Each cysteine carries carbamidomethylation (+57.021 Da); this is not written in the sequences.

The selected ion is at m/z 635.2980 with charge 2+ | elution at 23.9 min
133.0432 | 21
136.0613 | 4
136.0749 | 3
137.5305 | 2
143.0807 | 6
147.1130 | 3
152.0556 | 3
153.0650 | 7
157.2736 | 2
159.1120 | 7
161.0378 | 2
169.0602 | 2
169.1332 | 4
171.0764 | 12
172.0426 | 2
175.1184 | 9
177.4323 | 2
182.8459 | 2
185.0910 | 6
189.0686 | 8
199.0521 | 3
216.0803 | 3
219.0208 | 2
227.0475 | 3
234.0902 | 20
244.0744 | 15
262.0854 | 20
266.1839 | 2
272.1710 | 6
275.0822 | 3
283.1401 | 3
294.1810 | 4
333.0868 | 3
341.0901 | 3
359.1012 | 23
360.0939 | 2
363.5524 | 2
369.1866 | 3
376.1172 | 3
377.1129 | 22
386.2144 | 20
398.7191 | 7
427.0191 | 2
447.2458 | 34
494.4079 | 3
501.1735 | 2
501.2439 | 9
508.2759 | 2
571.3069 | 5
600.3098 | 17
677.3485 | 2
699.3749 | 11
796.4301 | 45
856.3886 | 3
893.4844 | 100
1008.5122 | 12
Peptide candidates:
1. CTDPPVVDNPR [very strong, 99%]
Protein's organism: Mus musculus; Neutral mass: 1268.581 Da; Specificity: one end was not made by the enzyme; Order taken from the database: C1-T2
Ion assignments: 175.12 y1+ +R, 272.17 y2+ +P, 386.21 y3+ +N, 501.24 y4+ +D, 600.31 y5+ +V, 699.37 y6+ +V, 796.43 y7+ +P, 398.72 y7++, 893.48 y8+ +P, 447.25 y8++, 1008.51 y9+ +D, 262.09 b2+ +CT, 377.11 b3+ +D, 369.19 y3-NH3+, 244.07 b2-H2O+, 359.10 b3-H2O+, 133.04 a1+, 234.09 a2+, 294.18 int. PPV, 508.28 int. PPVVD

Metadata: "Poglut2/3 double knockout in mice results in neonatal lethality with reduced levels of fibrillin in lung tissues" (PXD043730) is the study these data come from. Species of origin: Mus musculus. Protein digestion was performed with trypsin. Precursors were fragmented using HCD; instrument: Q Exactive.